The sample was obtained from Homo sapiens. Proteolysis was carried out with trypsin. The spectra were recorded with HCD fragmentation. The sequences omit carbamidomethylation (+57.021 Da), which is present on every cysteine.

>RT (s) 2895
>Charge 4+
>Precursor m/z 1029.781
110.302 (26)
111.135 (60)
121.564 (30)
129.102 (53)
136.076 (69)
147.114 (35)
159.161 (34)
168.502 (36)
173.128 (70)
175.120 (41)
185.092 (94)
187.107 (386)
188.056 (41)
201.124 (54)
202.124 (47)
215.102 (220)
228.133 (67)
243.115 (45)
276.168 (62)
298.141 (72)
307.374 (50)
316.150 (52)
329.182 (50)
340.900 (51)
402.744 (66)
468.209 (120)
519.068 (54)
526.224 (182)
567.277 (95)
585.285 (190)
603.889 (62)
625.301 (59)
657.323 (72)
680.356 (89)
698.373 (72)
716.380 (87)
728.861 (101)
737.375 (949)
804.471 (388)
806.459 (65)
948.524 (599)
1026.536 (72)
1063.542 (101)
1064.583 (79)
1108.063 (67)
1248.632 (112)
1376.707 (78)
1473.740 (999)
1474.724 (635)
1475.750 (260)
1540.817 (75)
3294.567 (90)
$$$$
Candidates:
1. DVTTSVLIVNNKAHMVTLDYTVQ(deam)VPGAGQDGSPGLSKFR (confidence 65%)
2. DVTTSVLIVN(deam)NKAHMVTLDYTVQVPGAGQDGSPGLSKFR (confidence 10%)
3. DVTTSVLIVNN(deam)KAHMVTLDYTVQVPGAGQDGSPGLSKFR (confidence 5%)
4. DVTTSVLIVNNKAHMVTLDYTVQVPGAGQDGSPGLSKFR selected as M+1 (confidence 5%)
From protein: Glycine N-methyltransferase (GNMT, Q14749)
Ions assigned for the first candidate:
m/z 136.076: imm(Y)
m/z 173.128: int. VT-CO
m/z 175.120: y1
m/z 185.092: int. SP
m/z 187.107: a2
m/z 201.124: int. VT
m/z 215.102: b2
m/z 276.168: int. KF
m/z 298.141: b3-H2O
m/z 316.150: b3
m/z 402.744: y7 2+
m/z 526.224: int. PGAGQD
m/z 585.285: b6-H2O
m/z 698.373: b7-H2O
m/z 716.380: b7
m/z 728.861: y15-NH3 2+
m/z 737.375: y15 2+
m/z 804.471: y7
m/z 948.524: y9
m/z 1026.536: b19 2+
m/z 1063.542: y10
m/z 1108.063: b20 2+
m/z 1248.632: y12
m/z 1473.740: y15